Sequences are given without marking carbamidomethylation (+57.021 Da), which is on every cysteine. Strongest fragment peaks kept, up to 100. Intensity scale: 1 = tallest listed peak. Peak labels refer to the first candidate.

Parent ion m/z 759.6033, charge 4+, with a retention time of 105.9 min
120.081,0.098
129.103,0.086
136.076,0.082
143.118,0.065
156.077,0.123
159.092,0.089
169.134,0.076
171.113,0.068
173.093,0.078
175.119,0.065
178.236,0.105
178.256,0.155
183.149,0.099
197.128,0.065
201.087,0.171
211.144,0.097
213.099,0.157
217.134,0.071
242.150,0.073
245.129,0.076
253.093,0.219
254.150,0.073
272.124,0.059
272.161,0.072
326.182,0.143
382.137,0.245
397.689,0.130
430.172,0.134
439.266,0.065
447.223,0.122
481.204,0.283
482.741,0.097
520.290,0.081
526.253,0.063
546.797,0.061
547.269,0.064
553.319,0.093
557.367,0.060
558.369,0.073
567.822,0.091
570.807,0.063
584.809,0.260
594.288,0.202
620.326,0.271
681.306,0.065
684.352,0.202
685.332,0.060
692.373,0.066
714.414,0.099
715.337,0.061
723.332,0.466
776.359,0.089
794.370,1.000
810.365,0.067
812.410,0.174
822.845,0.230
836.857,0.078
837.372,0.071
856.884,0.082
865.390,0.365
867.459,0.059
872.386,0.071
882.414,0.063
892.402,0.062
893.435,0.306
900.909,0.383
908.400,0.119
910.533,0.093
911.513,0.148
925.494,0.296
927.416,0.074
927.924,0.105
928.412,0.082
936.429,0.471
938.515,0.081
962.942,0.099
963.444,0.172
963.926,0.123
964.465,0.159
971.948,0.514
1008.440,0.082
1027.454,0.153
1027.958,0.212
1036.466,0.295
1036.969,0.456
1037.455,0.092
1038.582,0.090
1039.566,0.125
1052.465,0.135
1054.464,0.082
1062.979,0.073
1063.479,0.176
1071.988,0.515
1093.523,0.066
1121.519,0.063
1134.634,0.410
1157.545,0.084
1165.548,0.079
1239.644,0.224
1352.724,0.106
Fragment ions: 129.103 [y1-H2O], 136.076 [Y immonium], 143.118 [internal AV-CO], 171.113 [internal AV], 173.093 [internal EA-CO], 201.087 [internal EA], 242.150 [internal AVA], 253.093 [b2], 272.124 [internal AEA], 382.137 [b3], 397.689 [b7²⁺], 447.223 [b8²⁺], 481.204 [b4], 482.741 [b9²⁺], 594.288 [b5], 723.332 [b6], 776.359 [b7-H2O], 794.370 [b7], 810.365 [y6], 822.845 [b16²⁺], 856.884 [y15-NH3²⁺], 865.390 [y15²⁺], 892.402 [y16-NH3²⁺], 893.435 [b8], 900.909 [y16²⁺], 927.416 [b18-NH3²⁺], 927.924 [b18-NH3²⁺ isotope], 936.429 [y17²⁺], 962.942 [y18-H2O²⁺], 963.444 [y18-H2O²⁺ isotope], 971.948 [y18²⁺], 1027.454 [y19-H2O²⁺], 1027.958 [y19-NH3²⁺], 1036.466 [y19²⁺], 1036.969 [y19²⁺ isotope], 1052.465 [y9], 1062.979 [y20-H2O²⁺], 1063.479 [y20-NH3²⁺], 1071.988 [y20²⁺], 1093.523 [b10], 1121.519 [y21²⁺], 1165.548 [y10]
Possible sequences:
* DHEVLEAVAEAAAGENLLLGNAEQENYK plus a calcium ion in place of two protons (+37.947 Da), site not determined (prob. 0.90)
Protein match: Corrinoid/iron-sulfur protein small subunit (acsD, Q07341); Organism: Moorella thermoacetica

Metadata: The analysed material came from Moorella thermoacetica ATCC 39073. Proteomics of the Moorella thermoacetica-CdS photosynthetic biohybrid system, aiming to clarify electron transport, CO2 fixation and energy production. Cleaved with trypsin. Acquisition: HCD on Orbitrap Fusion Lumos.